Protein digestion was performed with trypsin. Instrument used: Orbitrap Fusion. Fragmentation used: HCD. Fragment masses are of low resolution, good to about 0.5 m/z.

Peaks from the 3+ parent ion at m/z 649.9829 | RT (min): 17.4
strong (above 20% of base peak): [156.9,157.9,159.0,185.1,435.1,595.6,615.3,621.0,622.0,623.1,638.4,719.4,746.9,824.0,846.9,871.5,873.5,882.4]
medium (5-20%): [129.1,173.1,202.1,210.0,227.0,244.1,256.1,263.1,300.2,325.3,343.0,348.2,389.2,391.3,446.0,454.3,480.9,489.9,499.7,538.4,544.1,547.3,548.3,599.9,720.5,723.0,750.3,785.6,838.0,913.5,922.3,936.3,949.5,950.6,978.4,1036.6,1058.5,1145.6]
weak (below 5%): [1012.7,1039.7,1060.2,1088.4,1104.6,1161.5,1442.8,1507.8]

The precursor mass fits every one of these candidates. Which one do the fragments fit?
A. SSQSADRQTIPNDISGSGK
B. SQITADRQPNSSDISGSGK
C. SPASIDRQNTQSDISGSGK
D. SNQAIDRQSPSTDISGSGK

C, peptide SPASIDRQNTQSDISGSGK. Count the b and y ions that match: 6 for A, 6 for B, 13 for C and 7 for D.

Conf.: 0.99
Ion assignments: y1-18 129.1, a2 156.9, b2 185.1, b3 256.1, b4 343.0, y4 348.2, y5 435.1, y11-18^2 538.4, y11^2 547.3, y6 548.3, b11^2 599.9, y18^3 621.0, y14^2 746.9, y8 750.3, y16-18^2 838.0, y16^2 846.9, y17^2 882.4